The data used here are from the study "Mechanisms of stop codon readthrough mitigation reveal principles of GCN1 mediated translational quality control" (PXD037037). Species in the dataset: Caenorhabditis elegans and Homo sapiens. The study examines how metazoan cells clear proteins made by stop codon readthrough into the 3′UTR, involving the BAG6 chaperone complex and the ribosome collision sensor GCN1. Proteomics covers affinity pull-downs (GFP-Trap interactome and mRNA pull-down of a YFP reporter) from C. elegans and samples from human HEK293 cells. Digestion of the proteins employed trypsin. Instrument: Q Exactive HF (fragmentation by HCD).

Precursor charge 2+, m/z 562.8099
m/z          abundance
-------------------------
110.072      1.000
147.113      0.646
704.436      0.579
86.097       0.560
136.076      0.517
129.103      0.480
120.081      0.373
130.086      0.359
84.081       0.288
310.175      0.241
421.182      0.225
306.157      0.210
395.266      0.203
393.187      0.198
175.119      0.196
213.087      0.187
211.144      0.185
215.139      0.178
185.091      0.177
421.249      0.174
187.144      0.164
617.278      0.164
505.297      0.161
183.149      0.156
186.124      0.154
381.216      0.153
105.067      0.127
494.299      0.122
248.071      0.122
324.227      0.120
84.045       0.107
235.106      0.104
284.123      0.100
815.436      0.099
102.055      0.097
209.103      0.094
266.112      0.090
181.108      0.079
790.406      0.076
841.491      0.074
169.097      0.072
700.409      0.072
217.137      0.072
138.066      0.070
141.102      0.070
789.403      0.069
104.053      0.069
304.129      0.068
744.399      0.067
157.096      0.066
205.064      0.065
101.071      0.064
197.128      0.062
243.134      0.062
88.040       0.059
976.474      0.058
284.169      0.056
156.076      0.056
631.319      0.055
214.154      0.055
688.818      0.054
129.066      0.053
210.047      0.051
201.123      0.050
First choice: DPAHPILAYK (99%)
Mods: none; Intensity explained: 73%; Cleavages seen: 8 of 9; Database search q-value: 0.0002; Protein: Extracellular serine/threonine protein kinase CeFam20 (famk-1, Q9XTW2); Position in protein: 441-450; Organism: Caenorhabditis elegans; Stretches of unproven order: P5-I6
Peak annotations: imm. K-17 84.081; imm. L/I 86.097; a1 88.040; imm. H 110.072; y1-18 129.103; y1-17 130.086; imm. Y 136.076; int PA-28 141.102; y1 147.113; int PA 169.097; int AH-28 181.108; int PI-28 183.149; a2 185.091; int AH 209.103; int PI 211.144; b2 213.087; int AY 235.106; b3-18 266.112; b3 284.123; int PAH 306.157; y2 310.175; int PIL 324.227; y3 381.216; a4 393.187; int PILA 395.266; b4 421.182; y7^2 421.249; y4 494.299; y9^2 505.297; b6 631.319; y6 704.436; b7 744.399; b8 815.436; y7 841.491